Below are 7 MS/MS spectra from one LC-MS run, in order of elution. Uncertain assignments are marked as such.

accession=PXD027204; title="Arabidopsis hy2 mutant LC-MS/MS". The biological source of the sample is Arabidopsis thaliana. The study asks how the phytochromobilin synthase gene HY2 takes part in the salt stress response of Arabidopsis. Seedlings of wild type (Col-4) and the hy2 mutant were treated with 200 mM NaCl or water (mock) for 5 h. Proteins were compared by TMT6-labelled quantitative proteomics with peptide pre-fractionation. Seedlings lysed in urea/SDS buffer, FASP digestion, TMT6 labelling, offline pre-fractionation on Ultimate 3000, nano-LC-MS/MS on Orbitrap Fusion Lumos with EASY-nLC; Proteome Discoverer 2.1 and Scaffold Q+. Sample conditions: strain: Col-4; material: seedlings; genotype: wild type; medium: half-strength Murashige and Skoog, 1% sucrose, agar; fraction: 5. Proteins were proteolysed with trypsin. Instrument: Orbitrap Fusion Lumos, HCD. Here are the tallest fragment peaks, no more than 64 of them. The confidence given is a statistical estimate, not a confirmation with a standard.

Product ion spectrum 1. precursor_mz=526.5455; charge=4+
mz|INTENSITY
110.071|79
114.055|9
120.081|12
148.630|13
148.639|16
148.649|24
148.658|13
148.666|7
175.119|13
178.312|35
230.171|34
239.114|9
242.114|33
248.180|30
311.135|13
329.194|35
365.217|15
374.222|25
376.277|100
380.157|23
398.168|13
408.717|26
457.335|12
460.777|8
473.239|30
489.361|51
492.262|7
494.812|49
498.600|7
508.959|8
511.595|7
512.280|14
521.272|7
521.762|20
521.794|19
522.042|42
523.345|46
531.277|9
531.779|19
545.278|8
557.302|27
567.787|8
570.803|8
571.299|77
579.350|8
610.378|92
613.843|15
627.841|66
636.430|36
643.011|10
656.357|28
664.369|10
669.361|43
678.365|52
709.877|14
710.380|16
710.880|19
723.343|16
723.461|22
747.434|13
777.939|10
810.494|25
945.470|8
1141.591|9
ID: (+229.16)-MRPSDEPVLTHSFK(+229.16) selected as M+1
Chance of being right: 99%
Next best: none
PTMs: a TMT 6/10/11-plex tag on the N-terminus and a TMT 6/10/11-plex tag on K14; Theoretical neutral mass: 2101.1396 Da; Measured neutral mass: 2102.153 Da (M+1 peak)
Fragment matches: y1+ at 376.277 | y2+ at 523.345 | y3+ at 610.378 | y4+ at 747.434 | y4++ at 374.222 | y8++ at 579.350 | b5++ at 408.717 | b6+ at 945.470 | b6++ at 473.239 | b7++ at 521.762 | b8+ at 1141.591 | b8++ at 571.299 | b9++ at 627.841 | b10++ at 678.365 | y4-H2O++ at 365.217 | b10-H2O++ at 669.361 | precursor-H2O++++ at 521.794 | precursor-NH3++++ at 522.042 | internal TH at 239.114 | imm(H) at 110.071 | imm(F) at 120.081 | tag ion at 230.171

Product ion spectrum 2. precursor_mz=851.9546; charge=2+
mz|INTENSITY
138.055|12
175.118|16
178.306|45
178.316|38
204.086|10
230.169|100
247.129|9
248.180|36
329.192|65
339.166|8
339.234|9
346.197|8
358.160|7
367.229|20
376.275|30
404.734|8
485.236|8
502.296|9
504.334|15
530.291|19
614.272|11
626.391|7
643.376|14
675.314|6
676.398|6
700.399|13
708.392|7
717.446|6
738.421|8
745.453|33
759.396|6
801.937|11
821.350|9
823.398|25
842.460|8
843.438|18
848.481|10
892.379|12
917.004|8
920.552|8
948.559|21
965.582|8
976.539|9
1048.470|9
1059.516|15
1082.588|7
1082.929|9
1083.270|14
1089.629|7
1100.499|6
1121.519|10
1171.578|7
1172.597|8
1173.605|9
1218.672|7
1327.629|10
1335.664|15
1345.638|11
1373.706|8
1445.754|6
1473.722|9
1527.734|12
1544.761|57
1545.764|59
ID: (+229.16)-HYLGPFTNVDGPR selected as M+1
Chance of being right: 99%
Next best: none
PTMs: a TMT 6/10/11-plex tag on the N-terminus; Theoretical neutral mass: 1700.8837 Da; Measured neutral mass: 1701.895 Da (M+1 peak)
Fragment matches: y1+ at 175.118 | y3+ at 329.192 | y10+ at 1059.516 | y11+ at 1172.597 | y12+ at 1335.664 | b1+ at 367.229 | b2+ at 530.291 | b3+ at 643.376 | b4+ at 700.399 | b10+ at 1373.706 | a1+ at 339.234 | a2+ at 502.296 | tag ion at 230.169 | y11+ M+1 at 1173.605

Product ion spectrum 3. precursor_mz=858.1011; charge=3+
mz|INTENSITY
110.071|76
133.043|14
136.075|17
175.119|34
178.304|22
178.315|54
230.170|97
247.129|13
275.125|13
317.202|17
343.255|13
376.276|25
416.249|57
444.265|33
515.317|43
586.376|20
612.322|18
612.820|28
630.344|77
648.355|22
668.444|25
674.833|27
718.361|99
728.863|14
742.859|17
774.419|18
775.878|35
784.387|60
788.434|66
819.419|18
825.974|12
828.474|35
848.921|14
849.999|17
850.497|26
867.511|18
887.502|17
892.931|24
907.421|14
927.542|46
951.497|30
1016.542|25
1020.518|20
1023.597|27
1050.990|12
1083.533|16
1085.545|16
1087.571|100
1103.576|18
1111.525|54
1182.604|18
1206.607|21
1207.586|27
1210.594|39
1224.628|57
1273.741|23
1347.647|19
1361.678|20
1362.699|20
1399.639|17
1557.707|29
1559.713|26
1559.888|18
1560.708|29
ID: (+229.16)-LGSVSDYC(+57.02)VHHC(+57.02)VC(+57.02)PVVVVR selected as M+1
Chance of being right: 99%
Next best: none
PTMs: a TMT 6/10/11-plex tag on the N-terminus, carbamidomethylation on C8, carbamidomethylation on C12 and carbamidomethylation on C14; Theoretical neutral mass: 2570.2759 Da; Measured neutral mass: 2571.281 Da (M+1 peak)
Fragment matches: y1+ at 175.119 | y6+ at 668.444 | y7+ at 828.474 | y8+ at 927.542 | y9+ at 1087.571 | y10+ at 1224.628 | y10++ at 612.820 | y11+ at 1361.678 | b1+ at 343.255 | b4+ at 586.376 | b6+ at 788.434 | b7+ at 951.497 | b8+ at 1111.525 | b9+ at 1210.594 | b10+ at 1347.647 | b11++ at 742.859 | a8+ at 1083.533 | a9+ at 1182.604 | imm(H) at 110.071 | imm(C(cam)) at 133.043 | imm(Y) at 136.075 | tag ion at 230.170

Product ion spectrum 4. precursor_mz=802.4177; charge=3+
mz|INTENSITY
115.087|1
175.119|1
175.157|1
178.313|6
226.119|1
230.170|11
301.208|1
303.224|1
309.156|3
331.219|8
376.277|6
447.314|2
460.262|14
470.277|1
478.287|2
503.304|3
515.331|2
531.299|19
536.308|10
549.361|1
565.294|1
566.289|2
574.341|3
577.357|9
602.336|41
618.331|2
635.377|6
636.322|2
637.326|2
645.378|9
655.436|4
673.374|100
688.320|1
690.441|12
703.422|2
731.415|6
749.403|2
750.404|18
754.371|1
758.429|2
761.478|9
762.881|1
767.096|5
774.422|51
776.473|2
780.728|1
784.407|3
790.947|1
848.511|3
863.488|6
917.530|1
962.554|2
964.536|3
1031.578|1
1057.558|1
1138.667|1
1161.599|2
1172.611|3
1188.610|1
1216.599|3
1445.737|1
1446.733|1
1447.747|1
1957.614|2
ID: (+229.16)-DFVSAM(+15.99)ESSSTIQSEIAK(+229.16) selected as M+1
Chance of being right: 50%
Next best: none
Measured neutral mass: 2404.231 Da (M+1 peak)
Fragment matches: y1+ at 376.277 | y2+ at 447.314 | y5+ at 776.473 | b5+ at 749.403 | tag ion at 230.170 | b5+ M+1 at 750.404

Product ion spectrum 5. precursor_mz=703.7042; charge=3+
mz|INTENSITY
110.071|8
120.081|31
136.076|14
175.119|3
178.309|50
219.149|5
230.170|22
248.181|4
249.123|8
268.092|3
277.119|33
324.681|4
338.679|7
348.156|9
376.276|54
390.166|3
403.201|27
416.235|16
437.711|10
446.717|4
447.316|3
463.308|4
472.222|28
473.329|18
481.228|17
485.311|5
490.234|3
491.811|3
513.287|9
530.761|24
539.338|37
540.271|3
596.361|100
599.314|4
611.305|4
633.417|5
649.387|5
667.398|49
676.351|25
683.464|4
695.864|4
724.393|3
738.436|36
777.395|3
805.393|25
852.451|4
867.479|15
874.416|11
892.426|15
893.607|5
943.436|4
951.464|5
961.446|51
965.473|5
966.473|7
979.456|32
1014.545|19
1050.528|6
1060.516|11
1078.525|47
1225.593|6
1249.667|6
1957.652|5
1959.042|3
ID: (+229.16)-GEPYESSIFEAAGYK(+229.16) selected as M+3
Chance of being right: 99%
Next best: none
PTMs: a TMT 6/10/11-plex tag on the N-terminus and a TMT 6/10/11-plex tag on K15; Theoretical neutral mass: 2105.0723 Da; Measured neutral mass: 2108.091 Da (M+3 peak)
Fragment matches: y1+ at 376.276 | y2+ at 539.338 | y3+ at 596.361 | y4+ at 667.398 | y5+ at 738.436 | y6+ at 867.479 | y7+ at 1014.545 | b2+ at 416.235 | b3+ at 513.287 | b4+ at 676.351 | b5+ at 805.393 | b6+ at 892.426 | b7+ at 979.456 | y4-H2O+ at 649.387 | b6-H2O+ at 874.416 | b7-H2O+ at 961.446 | a5+ at 777.395 | a7+ at 951.464 | internal FE-CO at 249.123 | internal FE at 277.119 | internal FEA at 348.156 | internal EPY at 390.166 | imm(F) at 120.081 | imm(Y) at 136.076 | tag ion at 230.170

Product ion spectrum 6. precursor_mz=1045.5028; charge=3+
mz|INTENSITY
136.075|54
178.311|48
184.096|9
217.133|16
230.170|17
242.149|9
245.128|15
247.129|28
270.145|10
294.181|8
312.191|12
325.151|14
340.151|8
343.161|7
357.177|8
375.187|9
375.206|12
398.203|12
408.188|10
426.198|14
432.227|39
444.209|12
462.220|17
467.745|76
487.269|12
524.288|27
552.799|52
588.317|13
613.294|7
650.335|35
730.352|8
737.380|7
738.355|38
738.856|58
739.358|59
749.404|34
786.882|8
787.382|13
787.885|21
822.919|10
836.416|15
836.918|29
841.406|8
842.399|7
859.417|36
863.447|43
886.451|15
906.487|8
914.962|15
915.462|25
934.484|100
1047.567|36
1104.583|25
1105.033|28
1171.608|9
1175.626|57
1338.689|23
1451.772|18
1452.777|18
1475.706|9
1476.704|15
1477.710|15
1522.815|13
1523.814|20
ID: (+229.16)-YDRPTFYTSDPVVGYTDYPFLESTA selected as M+1
Chance of being right: 55%
Next best: none
Measured neutral mass: 3133.487 Da (M+1 peak)
Fragment matches: b10+ at 1475.706 | b10++ at 738.355 | b11++ at 786.882 | b12++ at 836.416 | imm(Y) at 136.075 | tag ion at 230.170 | b10++ M+1 at 738.856 | b10++ M+2 at 739.358 | b11++ M+1 at 787.382 | b11++ M+2 at 787.885 | b12++ M+1 at 836.918 | b10+ M+1 at 1476.704 | b10+ M+2 at 1477.710

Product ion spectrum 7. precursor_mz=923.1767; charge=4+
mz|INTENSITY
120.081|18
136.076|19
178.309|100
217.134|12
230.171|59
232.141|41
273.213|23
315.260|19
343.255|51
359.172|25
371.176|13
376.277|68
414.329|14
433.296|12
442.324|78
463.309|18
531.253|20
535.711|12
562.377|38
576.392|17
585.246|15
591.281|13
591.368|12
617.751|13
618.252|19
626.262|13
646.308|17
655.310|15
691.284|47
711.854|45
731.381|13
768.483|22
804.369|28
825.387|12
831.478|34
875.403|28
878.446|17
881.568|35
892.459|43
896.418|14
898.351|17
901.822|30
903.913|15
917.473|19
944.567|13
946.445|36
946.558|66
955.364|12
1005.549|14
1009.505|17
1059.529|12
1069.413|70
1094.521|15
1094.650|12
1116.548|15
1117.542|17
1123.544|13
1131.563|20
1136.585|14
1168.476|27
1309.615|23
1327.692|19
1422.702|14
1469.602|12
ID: (+229.16)-YC(+57.02)DDDGNVTEAYPFNLN(+0.98)GSPLGIAAIC(+57.02)SPDGR selected as M+1
Chance of being right: 70%
Next best: (+229.16)-YC(+57.02)DDDGNVTEAYPFN(+0.98)LNGSPLGIAAIC(+57.02)SPDGR selected as M+1 15%
Measured neutral mass: 3688.678 Da (M+1 peak)
Fragment matches (first sequence): y2+ at 232.141 | y5+ at 531.253 | y6+ at 691.284 | y7+ at 804.369 | y8+ at 875.403 | y9+ at 946.445 | y10+ at 1059.529 | y11+ at 1116.548 | b5+ at 898.351 | b6+ at 955.364 | b7+ at 1069.413 | b8+ at 1168.476 | b11+ at 1469.602 | internal PFN at 359.172 | imm(F) at 120.081 | imm(Y) at 136.076 | tag ion at 230.171 | y11+ M+1 at 1117.542